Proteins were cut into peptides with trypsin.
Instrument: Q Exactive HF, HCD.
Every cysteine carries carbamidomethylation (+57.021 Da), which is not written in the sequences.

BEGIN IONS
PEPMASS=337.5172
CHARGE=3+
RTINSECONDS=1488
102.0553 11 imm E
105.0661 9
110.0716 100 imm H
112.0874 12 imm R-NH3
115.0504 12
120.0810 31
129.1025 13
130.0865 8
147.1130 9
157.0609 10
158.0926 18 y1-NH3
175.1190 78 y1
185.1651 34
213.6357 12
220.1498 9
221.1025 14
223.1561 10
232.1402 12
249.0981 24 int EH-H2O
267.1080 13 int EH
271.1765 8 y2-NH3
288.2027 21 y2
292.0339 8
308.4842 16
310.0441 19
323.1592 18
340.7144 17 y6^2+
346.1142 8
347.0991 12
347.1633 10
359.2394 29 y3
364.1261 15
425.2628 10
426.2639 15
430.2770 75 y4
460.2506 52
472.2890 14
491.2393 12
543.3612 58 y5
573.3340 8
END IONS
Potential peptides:
  SNEHIAALR - 0.99
Modified residues: none
Calculated mass: 1009.5305 Da
Matched intensity: 54%
Bonds covered: 6 of 8
Residues the ladder does not order: S1-E3